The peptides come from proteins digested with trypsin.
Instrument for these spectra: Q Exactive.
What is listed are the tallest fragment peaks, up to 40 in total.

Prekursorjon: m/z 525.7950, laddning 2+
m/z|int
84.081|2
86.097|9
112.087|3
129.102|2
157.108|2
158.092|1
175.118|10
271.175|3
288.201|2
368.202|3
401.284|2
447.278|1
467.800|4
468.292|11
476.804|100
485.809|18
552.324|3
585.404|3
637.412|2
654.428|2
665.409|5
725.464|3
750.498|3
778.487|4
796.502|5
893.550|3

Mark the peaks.
86.10 imm. L/I
112.09 imm. R-NH3
157.11 y1-H2O
158.09 y1-NH3
175.12 y1
271.18 y2-NH3
288.20 y2
368.20 b4-H3PO4
401.28 y3
476.80 prec-H3PO4²⁺
552.32 b6-H3PO4
585.40 y5
654.43 y6-H3PO4
665.41 b7-H3PO4
725.46 y7-H3PO4
778.49 b8-H3PO4
796.50 y8-H3PO4

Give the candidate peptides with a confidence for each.
RAAS(+79.97)ALLLR - very strong

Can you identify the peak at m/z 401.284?
The ion observed at m/z 401.284 is y3. It represents the last 3 residues (LLR), charge 1+.

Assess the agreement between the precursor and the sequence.
Since the calculated m/z is 525.7946, the error works out to +0.7 ppm.

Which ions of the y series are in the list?
y1, y2, y3 and y5.

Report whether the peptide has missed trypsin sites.
Yes: after R1 (1 in all).